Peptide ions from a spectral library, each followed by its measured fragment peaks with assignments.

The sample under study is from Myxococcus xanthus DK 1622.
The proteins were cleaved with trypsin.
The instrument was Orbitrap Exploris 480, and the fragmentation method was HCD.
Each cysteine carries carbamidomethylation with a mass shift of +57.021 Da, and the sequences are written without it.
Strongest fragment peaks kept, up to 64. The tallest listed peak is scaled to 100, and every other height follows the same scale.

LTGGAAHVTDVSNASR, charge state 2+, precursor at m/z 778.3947
275.695 : 4.3
287.133 : 5.4 = int. TGGA
340.165 : 5.3
346.770 : 4.4
358.171 : 8.0
372.225 : 5.5
394.189 : 4.5
426.235 : 7.4
443.264 : 6.2 = a6
453.247 : 11.1 = b6-H2O
471.255 : 13.0 = b6
534.262 : 16.1 = y5
543.270 : 43.7 = y10 2+
563.301 : 4.2
578.788 : 19.0 = y11 2+
580.322 : 14.5 = a7
590.296 : 4.7
608.314 : 43.5 = b7
614.314 : 9.1 = y12 2+
633.208 : 6.4
633.332 : 44.1 = y6
642.818 : 13.1 = y13 2+
671.330 : 61.2 = y14 2+
679.388 : 11.8 = a8
707.385 : 40.0 = b8
712.855 : 7.5 = y15-H2O 2+
721.851 : 39.5 = y15 2+
748.370 : 19.5
756.378 : 7.2
760.393 : 11.4
760.884 : 14.8
769.390 : 71.0 = precursor-H2O 2+
808.435 : 7.0 = b9
849.406 : 100.0 = y8
923.459 : 23.2 = b10
948.471 : 88.8 = y9
1022.522 : 8.0 = b11
1085.535 : 57.1 = y10
1156.568 : 18.0 = y11
1227.614 : 7.9 = y12
1341.651 : 13.7 = y14
Match confidence: 99%

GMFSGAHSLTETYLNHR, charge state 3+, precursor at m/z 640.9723
251.122 : 6.2
291.116 : 6.2
293.113 : 6.8
302.099 : 6.4
312.179 : 13.6 = y2
325.158 : 10.2
334.177 : 5.9
336.137 : 8.2 = b3
347.171 : 7.0
351.689 : 8.8 = y5 2+
353.156 : 10.8 = int. SGAH
402.212 : 12.5 = y6 2+
418.204 : 6.1
426.222 : 35.9 = y3
440.288 : 11.0
472.235 : 5.9
500.225 : 12.5
514.272 : 16.8
519.254 : 14.5
524.247 : 7.0
529.262 : 10.7 = y14 3+
539.306 : 48.8 = y4
556.758 : 6.3
572.283 : 9.9
578.286 : 26.6 = y15 3+
617.322 : 7.3 = y10 2+
618.307 : 9.8
622.303 : 5.9
632.800 : 7.0
650.293 : 22.4
654.330 : 5.6
655.283 : 10.2
676.837 : 9.1 = y11-H2O 2+
685.846 : 30.6 = y11 2+
702.371 : 37.3 = y5
721.360 : 8.2 = y12 2+
740.876 : 7.0 = y13-H2O 2+
749.873 : 27.9 = y13 2+
757.436 : 8.6
763.376 : 8.7
765.364 : 7.9
783.374 : 7.8
784.381 : 16.1 = y14-H2O 2+
793.390 : 74.8 = y14 2+
803.417 : 31.4 = y6
820.399 : 33.9
828.466 : 13.2
841.407 : 35.4
857.920 : 21.9 = y15-H2O 2+
866.925 : 100.0 = y15 2+
878.456 : 6.5
896.454 : 5.7
930.447 : 8.9
932.458 : 23.5 = y7
933.448 : 8.7
949.447 : 16.5
1024.468 : 8.4
1027.532 : 17.9
1033.508 : 29.4 = y8
1118.500 : 6.9 = b11
1146.595 : 18.4 = y9
1147.575 : 7.9
1169.531 : 7.3
1233.624 : 26.9 = y10
Match confidence: 99%